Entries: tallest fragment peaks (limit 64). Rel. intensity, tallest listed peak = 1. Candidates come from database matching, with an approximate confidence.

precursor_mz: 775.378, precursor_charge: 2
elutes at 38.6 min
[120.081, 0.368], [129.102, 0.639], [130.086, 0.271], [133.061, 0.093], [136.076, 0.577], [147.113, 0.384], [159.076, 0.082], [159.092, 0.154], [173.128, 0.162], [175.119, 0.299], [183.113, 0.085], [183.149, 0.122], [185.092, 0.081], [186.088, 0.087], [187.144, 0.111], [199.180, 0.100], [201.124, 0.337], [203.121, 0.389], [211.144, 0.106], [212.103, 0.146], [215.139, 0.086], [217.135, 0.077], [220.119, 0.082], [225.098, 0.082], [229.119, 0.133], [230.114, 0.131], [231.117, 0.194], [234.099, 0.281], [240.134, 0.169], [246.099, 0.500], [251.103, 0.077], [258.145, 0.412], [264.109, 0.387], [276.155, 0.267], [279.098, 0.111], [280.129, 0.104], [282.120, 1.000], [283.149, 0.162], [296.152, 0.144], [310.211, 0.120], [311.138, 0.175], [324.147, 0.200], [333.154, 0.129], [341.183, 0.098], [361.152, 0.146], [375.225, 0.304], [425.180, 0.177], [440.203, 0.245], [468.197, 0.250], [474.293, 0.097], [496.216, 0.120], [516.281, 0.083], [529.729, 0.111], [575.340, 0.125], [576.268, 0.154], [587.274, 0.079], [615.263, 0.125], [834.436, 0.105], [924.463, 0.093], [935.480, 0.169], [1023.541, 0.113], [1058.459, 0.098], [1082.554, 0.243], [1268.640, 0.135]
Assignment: GSHWFTMQTVVEK
Assignment confidence: almost certain, 99%
PTMs: none
Monoisotopic mass: 1548.7395 Da
Intensity explained: 48%
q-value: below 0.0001
Precursor neutral mass: 1548.741 Da
Peak annotations: 147.113 y1, 276.155 y2, 375.225 y3, 474.293 y4, 575.340 y5, 834.436 y7, 935.480 y8, 1082.554 y9, 1268.640 y10, 282.120 b3, 468.197 b4, 615.263 b5, 129.102 y1-H2O, 130.086 y1-NH3, 258.145 y2-H2O, 264.109 b3-H2O, 1058.459 b9-H2O, 529.729 b9-H2O 2+, 440.203 a4, 587.274 a5, 361.152 internal TMQ, 120.081 Imm-F, 159.092 Imm-W

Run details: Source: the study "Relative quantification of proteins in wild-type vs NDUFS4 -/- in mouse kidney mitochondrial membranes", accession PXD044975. organism=Mus musculus. Protein digestion was performed with trypsin. Acquisition details: instrument Q Exactive HF, fragmentation HCD.